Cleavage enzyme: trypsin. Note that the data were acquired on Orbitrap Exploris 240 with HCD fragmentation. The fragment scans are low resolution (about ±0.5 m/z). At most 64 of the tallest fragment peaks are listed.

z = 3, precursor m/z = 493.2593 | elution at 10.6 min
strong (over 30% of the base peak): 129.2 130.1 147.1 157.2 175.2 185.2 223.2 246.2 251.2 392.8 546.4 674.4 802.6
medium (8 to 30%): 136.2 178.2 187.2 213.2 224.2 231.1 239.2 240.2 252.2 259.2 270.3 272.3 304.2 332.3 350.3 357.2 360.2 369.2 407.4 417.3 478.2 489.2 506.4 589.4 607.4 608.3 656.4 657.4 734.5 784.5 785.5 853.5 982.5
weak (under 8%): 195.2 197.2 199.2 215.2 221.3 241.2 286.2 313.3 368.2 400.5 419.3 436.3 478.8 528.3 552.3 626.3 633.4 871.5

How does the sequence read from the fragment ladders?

The neutral mass calculated from the precursor m/z 493.2593 and charge 3+ is 1476.756 Da.

We read the y series from the C-terminus, starting from water plus a proton (19.018):
y1 147.1: +128.1 = K/Q
y2 246.2: +99.1 = V
y 633.4: +387.2 = an unresolved gap
y 734.5: +101.1 = T
y 871.5: +137.0 = H
Gap between the last y ion and the whole peptide (MH+): 606.3 = an unresolved gap

b ions in order from the N-terminus, measured from a proton (1.007):
b2 251.2: +250.2 = tentatively C + F, or C + M(+15.99), or H + L/I, or S + Y, order unknown
b3 350.3: +99.1 = V
b4 407.4: +57.1 = G
b5 506.4: +99.0 = V
b6 607.4: +101.0 = T

These steps get as far as [gap 250.2]VGVTHT[gap 387.2]V(K/Q), leaving the gaps open.

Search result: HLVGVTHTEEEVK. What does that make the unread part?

HL weighs 250.143, for the gap of 250.2.
EEE weighs 387.128, for the gap of 387.2.
Its calculated mass is 1476.757 Da, and the precursor gives 1476.756.

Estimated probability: 99%
Peak identities: 147.1 -> y1, 246.2 -> y2, 633.4 -> y5, 734.5 -> y6, 871.5 -> y7, 436.3 -> y7^2, 251.2 -> b2, 350.3 -> b3, 407.4 -> b4, 506.4 -> b5, 607.4 -> b6, 304.2 -> b6^2, 552.3 -> b10^2, 129.2 -> y1-H2O, 357.2 -> y3-H2O, 853.5 -> y7-H2O, 332.3 -> b3-H2O, 589.4 -> b6-H2O, 657.4 -> b12-H2O^2, 223.2 -> a2